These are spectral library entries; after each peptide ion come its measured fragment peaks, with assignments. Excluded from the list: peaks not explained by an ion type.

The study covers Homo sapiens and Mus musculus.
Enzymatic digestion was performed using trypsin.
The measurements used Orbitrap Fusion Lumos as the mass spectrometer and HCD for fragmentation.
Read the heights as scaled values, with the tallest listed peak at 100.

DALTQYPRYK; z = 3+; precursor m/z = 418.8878
BEGIN PEAKS
147.11  39 (y1)
159.08  83 (a2)
187.07  25 (b2)
427.73  9 (y6++)
478.25  49 (y7++)
534.80  14 (y8++)
546.31  8 (y4-NH3)
563.33  94 (y4)
726.39  100 (y5)
837.43  11 (y6-NH3)
854.45  44 (y6)
955.50  21 (y7)
END PEAKS
P(correct): 0.99

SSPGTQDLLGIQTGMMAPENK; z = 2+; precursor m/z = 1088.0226
BEGIN PEAKS
147.11  2 (y1)
155.08  2 (internal PG)
227.10  4 (internal PE)
238.12  4 (internal PGT-H2O)
244.09  2 (internal QD)
244.13  3 (a3)
256.13  7 (internal PGT)
261.16  18 (y2)
341.15  6 (internal PEN)
357.18  2 (internal QDL)
372.19  3 (y3-H2O)
384.19  15 (internal PGTQ)
390.20  3 (y3)
412.18  4 (b5-H2O)
469.24  6 (y4-H2O)
470.23  9 (y4-NH3)
487.25  100 (y4)
499.22  28 (internal PGTQD)
540.24  2 (b6-H2O)
540.28  2 (y5-H2O)
541.26  2 (y5-NH3)
558.29  26 (y5)
612.30  9 (internal PGTQDL)
655.27  3 (b7-H2O)
673.28  2 (b7)
689.33  13 (y6)
758.37  2 (a8)
768.35  5 (b8-H2O)
786.36  4 (b8)
820.37  4 (y7)
877.39  14 (y8)
881.44  5 (b9-H2O)
899.45  5 (b9)
938.46  4 (b10-H2O)
956.47  3 (b10)
978.44  17 (y9)
991.99  4 (y19-H2O++)
992.49  8 (y19-NH3++)
1000.99  21 (y19++)
1001.49  44 (y19++ M+1)
1051.54  3 (b11-H2O)
1069.55  4 (b11)
1106.50  26 (y10)
1219.58  10 (y11)
1258.59  2 (y12-H2O)
1259.59  3 (y12-NH3)
1276.60  55 (y12)
1389.69  24 (y13)
1502.77  8 (y14)
1503.77  10 (y14 M+1)
1745.85  2 (y16)
1746.86  4 (y16 M+1)
1903.92  2 (y18)
1904.92  3 (y18 M+1)
END PEAKS
P(correct): 0.99

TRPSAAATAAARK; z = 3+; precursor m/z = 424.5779
BEGIN PEAKS
145.10  9 (internal AT-CO)
147.11  34 (y1)
173.09  10 (internal AT)
241.13  6 (b2-NH3)
258.16  5 (b2)
258.67  10 (y5++)
292.66  13 (b6++)
309.19  16 (y6++)
335.70  7 (y7-H2O++)
344.71  6 (y7++)
369.70  11 (b8-H2O++)
374.25  26 (y3)
418.58  18 (prec-H2O+++)
445.29  77 (y4)
485.29  12 (a5)
513.28  53 (b5)
516.33  80 (y5)
556.32  21 (a6)
584.32  100 (b6)
617.37  56 (y6)
627.36  27 (a7)
655.35  75 (b7)
688.41  16 (y7)
738.39  11 (b8-H2O)
756.40  15 (b8)
END PEAKS
P(correct): 0.99

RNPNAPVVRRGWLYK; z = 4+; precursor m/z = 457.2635
BEGIN PEAKS
147.08  32 (y2-NH3++)
147.11  31 (y1)
233.11  5 (b4-NH3++)
241.63  14 (b4++)
243.16  6 (a2)
254.13  9 (b2-NH3)
271.15  63 (b2)
277.15  5 (b5++)
310.18  9 (y2)
425.26  14 (y10+++)
425.59  15 (y10+++ M+1)
453.01  45 (prec-NH3++++)
453.26  69 (prec-NH3++++ M+1)
454.25  5 (a4)
468.60  13 (b12+++)
482.25  63 (b4)
506.29  45 (b13+++)
506.63  46 (b13+++ M+1)
519.30  7 (y13+++)
519.64  10 (y13+++ M+1)
525.29  11 (a5)
530.81  5 (y8-NH3++)
536.26  5 (b5-NH3)
553.29  19 (b5)
560.65  61 (b14+++)
560.98  89 (b14+++ M+1)
580.34  10 (y9-NH3++)
588.86  7 (y9++)
609.36  29 (b11++)
628.87  35 (y10-NH3++)
637.38  100 (y10++)
664.39  8 (y11-NH3++)
672.90  27 (y11++)
693.88  9 (b12-NH3++)
729.92  12 (y12++)
730.42  13 (y12++ M+1)
750.42  9 (b13-NH3++)
758.94  6 (b13++)
759.44  7 (b13++ M+1)
778.45  4 (y13++)
778.95  6 (y13++ M+1)
END PEAKS
P(correct): 0.99